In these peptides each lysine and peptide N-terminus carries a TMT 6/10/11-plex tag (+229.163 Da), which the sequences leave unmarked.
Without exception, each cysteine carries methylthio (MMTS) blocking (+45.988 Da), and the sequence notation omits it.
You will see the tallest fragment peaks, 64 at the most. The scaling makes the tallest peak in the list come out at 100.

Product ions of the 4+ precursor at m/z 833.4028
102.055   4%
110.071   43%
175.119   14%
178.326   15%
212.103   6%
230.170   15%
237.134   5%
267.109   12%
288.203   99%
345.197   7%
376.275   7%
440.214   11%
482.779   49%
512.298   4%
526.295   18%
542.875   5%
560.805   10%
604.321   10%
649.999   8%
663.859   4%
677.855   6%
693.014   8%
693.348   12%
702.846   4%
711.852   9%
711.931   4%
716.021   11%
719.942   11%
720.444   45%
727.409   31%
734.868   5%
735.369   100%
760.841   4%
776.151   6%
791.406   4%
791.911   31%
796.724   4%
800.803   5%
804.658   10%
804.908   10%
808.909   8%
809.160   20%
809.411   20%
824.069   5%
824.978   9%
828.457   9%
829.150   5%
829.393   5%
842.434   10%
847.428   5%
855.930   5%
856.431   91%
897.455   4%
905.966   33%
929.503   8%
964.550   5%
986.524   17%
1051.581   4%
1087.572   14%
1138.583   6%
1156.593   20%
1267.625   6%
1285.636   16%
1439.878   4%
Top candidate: DKFDSCSFDLEVHESTGTTPNIDIR, probable
PTMs: only the fixed ones | Monoisotopic mass: 3329.5950 Da | Precursor error: -3.9 ppm | Bonds covered: 10 of 24 | Observed mass: 3329.582 Da | Order not shown by the fragments: K2-D4, C6-S15, P20-D23
Annotated peaks:
| m/z | ion |
|---|---|
| 175.119 | y1 |
| 288.203 | y2 |
| 727.409 | y6 |
| 828.457 | y7 |
| 929.503 | y8 |
| 986.524 | y9 |
| 1087.572 | y10 |
| 345.197 | b1 |
| 964.550 | b4 |
| 482.779 | b4++ |
| 1051.581 | b5 |
| 526.295 | b5++ |
| 1156.593 | y11-H2O |
| 1285.636 | y12-H2O |
| 711.852 | y13-H2O++ |
| 829.150 | precursor-NH3++++ |
| 440.214 | internal PNID |
| 102.055 | imm E |
| 110.071 | imm H |
| 230.170 | cleaved tag |

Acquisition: Taxon: Mus musculus. The sample: strain: C57BL/6J; material: quadriceps muscle; extract: TiO2 phosphopeptide enrichment (acetyl-lysine flow-through); sex: male; mixed groups: young, aged, aged + Corylin, pooled reference. Protease: trypsin. The data come from Orbitrap Fusion Lumos.